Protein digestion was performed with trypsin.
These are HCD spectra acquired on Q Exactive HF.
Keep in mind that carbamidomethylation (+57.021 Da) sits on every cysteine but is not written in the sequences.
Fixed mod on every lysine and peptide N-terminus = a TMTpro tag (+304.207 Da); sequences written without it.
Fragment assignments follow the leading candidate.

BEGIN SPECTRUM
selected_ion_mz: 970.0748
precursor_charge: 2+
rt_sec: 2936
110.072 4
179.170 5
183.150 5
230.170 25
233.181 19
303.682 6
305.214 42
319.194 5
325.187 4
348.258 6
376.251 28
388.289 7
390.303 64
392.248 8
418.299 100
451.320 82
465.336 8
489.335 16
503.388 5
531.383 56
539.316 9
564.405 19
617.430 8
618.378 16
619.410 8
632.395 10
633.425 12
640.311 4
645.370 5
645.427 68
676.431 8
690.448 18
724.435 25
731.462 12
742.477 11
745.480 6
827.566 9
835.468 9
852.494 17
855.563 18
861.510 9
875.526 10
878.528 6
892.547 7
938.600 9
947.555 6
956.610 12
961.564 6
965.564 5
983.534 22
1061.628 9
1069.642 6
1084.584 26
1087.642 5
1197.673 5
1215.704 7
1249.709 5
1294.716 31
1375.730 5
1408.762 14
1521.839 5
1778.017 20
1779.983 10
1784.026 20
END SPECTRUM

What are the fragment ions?
| m/z | ion |
|---|---|
| 451.32 | y1 |
| 564.41 | y2 |
| 724.44 | y3 |
| 852.49 | y4 |
| 983.53 | y5 |
| 1084.58 | y6 |
| 1197.67 | y7 |
| 1294.72 | y8 |
| 1408.76 | y9 |
| 1521.84 | y10 |
| 418.30 | b1 |
| 531.38 | b2 |
| 645.43 | b3 |
| 742.48 | b4 |
| 855.56 | b5 |
| 956.61 | b6 |
| 1087.64 | b7 |
| 1215.70 | b8 |
| 1375.73 | b9 |
| 835.47 | y4-NH3 |
| 938.60 | b6-H2O |
| 1069.64 | b7-H2O |
| 390.30 | a1 |
| 503.39 | a2 |
| 617.43 | a3 |
| 827.57 | a5 |
| 961.56 | precursor-NH3^2+ |
| 325.19 | int INP |
| 305.21 | intact tag |

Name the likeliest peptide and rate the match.
IINPITMQCIK
Confidence: 0.99

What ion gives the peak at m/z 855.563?
At m/z 855.563 the ion is b5, which denotes the first 5 residues (IINPI), charge 1+.

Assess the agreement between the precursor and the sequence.
m/z (calc) = 970.0719; error = +3.0 ppm.

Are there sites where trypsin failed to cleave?
No.

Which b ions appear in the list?
b1, b2, b3, b4, b5, b6, b7, b8 and b9.